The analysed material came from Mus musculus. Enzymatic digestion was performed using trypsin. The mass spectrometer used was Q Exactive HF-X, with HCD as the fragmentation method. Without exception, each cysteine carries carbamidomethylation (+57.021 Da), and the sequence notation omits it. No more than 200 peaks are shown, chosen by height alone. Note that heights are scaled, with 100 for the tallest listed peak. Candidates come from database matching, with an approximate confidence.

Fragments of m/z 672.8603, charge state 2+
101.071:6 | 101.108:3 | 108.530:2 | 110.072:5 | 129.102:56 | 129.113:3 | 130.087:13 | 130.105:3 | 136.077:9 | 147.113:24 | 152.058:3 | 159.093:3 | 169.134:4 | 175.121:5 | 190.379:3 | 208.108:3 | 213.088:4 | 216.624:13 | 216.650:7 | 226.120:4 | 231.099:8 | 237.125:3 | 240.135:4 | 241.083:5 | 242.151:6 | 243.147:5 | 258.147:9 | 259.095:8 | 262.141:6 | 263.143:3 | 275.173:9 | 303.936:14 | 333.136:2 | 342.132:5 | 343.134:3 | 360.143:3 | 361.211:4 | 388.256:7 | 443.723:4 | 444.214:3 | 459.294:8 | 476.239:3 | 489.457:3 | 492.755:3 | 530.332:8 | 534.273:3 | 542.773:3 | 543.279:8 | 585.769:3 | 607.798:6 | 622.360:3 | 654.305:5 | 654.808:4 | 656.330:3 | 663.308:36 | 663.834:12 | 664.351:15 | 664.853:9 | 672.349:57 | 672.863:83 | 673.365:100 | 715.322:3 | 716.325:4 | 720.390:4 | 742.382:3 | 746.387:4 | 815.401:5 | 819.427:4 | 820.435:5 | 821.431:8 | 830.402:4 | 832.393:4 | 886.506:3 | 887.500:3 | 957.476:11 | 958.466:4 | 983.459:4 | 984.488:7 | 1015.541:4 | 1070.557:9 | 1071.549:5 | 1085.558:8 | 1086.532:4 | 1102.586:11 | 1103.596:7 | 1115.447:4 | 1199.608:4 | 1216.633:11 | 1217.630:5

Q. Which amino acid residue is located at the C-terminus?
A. Lysine, i.e. K.

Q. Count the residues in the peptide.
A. 12 residues in total.

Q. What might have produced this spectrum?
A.
1. KNSEEQVAALQK (firm)

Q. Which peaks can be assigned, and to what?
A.
parent 2+ isotope	673.37
parent 2+	672.86
y1-H2O	129.10
y1	147.11
parent-NH3 2+	664.35
y1-NH3	130.09
y11	1216.63
y10	1102.59
b9	957.48
y2-NH3	258.15
parent-NH3 2+ isotope	664.85
y2	275.17
b10	1070.56
y10-NH3 2+	543.28
y10-NH3	1085.56
y4	459.29
y5	530.33
y3	388.26
y10 isotope	1103.60
internal VAA	242.15
immonium Q	101.07
b7	815.40
b2	243.15
y11 isotope	1217.63
y11-NH3	1199.61
b6	716.33
b2-NH3	226.12
y9	1015.54
b8 2+	443.72
y8	886.51
y1-H2O isotope	130.11
a1	101.11